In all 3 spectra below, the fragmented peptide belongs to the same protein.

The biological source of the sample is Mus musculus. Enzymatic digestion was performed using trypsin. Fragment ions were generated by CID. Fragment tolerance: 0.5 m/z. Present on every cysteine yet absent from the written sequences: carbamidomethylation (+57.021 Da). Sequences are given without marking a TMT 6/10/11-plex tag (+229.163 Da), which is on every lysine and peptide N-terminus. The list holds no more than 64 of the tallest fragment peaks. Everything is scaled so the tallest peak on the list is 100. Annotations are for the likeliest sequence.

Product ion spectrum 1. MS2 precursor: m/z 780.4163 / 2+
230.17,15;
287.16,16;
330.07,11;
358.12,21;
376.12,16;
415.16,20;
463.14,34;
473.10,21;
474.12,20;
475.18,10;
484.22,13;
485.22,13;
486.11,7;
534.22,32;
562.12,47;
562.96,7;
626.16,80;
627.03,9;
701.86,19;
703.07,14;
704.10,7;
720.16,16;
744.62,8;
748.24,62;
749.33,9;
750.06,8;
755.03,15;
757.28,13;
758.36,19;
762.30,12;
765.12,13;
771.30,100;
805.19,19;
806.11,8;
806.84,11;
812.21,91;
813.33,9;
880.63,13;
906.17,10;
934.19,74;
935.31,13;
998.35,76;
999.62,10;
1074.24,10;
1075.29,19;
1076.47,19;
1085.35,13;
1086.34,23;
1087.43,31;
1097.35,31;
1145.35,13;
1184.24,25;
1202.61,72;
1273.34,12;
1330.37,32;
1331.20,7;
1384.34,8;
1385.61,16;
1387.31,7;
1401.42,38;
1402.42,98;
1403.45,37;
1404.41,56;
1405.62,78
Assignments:
y1 +K: 376.12
y2 +S: 463.14
y3 +Y: 626.16
y4 +E: 755.03
y5 +G: 812.21
y6 +W: 998.35
y7 +F: 1145.35
y8 +G: 1202.61
y9 +A: 1273.34
b1 +G: 287.16
b2 +A: 358.12
b3 +G: 415.16
b4 +F: 562.12
b5 +W: 748.24
b6 +G: 805.19
b7 +E: 934.19
b8 +Y: 1097.35
a2: 330.07
a4: 534.22
precursor-H2O++: 771.30
b4 isotope: 562.96
y3 isotope: 627.03
b5 isotope: 749.33
b6 isotope: 806.11
y5 isotope: 813.33
b7 isotope: 935.31
Candidate: GAGFWGEYSK (0.99)

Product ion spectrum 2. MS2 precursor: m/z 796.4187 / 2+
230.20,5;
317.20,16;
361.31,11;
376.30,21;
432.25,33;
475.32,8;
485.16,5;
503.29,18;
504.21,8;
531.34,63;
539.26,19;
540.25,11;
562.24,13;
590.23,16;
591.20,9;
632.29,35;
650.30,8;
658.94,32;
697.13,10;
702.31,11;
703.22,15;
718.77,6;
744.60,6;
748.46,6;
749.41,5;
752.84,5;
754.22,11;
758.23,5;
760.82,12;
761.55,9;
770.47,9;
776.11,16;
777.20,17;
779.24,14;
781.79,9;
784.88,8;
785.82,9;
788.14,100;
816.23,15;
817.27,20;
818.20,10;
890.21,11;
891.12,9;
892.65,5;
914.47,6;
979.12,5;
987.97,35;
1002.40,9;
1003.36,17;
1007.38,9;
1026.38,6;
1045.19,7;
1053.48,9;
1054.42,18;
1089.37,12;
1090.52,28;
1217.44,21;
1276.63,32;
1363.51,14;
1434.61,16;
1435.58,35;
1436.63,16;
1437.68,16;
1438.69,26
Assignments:
y1 +K: 376.30
y2 +Y: 539.26
y3 +Y: 702.31
y5 +WN: 1002.40
b1 +S: 317.20
b2 +W: 503.29
b3 +S: 590.23
b6 +WNY: 1053.48
b2-H2O: 485.16
b4-H2O: 758.23
a2: 475.32
a3: 562.24
a4: 748.46
b2 isotope: 504.21
Candidate: SWSWNYYK (0.99)

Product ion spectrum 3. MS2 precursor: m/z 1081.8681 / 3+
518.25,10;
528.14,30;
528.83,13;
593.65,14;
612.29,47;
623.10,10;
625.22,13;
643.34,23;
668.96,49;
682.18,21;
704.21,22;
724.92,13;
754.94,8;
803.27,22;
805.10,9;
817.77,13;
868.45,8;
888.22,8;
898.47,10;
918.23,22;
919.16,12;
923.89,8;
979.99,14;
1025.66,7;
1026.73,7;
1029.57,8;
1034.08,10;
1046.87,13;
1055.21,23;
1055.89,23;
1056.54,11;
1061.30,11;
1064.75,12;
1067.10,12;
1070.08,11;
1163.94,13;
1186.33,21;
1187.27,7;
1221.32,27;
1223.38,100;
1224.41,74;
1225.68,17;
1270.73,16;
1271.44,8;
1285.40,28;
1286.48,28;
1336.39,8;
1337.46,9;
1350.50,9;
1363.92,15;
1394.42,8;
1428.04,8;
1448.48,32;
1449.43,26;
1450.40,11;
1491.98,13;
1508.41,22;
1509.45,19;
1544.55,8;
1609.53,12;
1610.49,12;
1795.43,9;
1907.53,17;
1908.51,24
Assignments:
y4: 518.25
y5 +W: 704.21
y6 +V: 803.27
y7 +D: 918.23
y10 +PAH: 1223.38
y10++: 612.29
y11 +I: 1336.39
y11++: 668.96
y13 +GD: 1508.41
y13++: 754.94
y14 +T: 1609.53
y14++: 805.10
y15 +W: 1795.43
y15++: 898.47
y16++ +Y: 979.99
y17++ +V: 1029.57
y24++: 1394.42
b5: 625.22
b6 +G: 682.18
b10: 1186.33
b11 +V: 1285.40
b11++: 643.34
b12 +Y: 1448.48
b13++ +W: 817.77
b14++ +T: 868.45
b16 +GD: 1907.53
b20++: 1163.94
b21++ +D: 1221.32
b22++ +V: 1270.73
b23++ +W: 1363.92
b24++ +Q: 1428.04
b25++ +Q: 1491.98
y8++ or b9++: 528.14
y8 or b9: 1055.21
y7 isotope: 919.16
b10 isotope: 1187.27
y10 isotope: 1224.41
b11 isotope: 1286.48
b12 isotope: 1449.43
y13 isotope: 1509.45
y14 isotope: 1610.49
b16 isotope: 1908.51
Candidate: GLGPAGPFEMVYWTGDIPAHDVWQQSR (0.99)

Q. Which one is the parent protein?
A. Sphingomyelin phosphodiesterase (Smpd1, Q04519).

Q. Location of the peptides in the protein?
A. GAGFWGEYSK (238-247), GLGPAGPFEMVYWTGDIPAHDVWQQSR (261-287), SWSWNYYK (432-439).

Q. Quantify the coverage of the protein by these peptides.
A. They cover 45 of 627 residues (7%).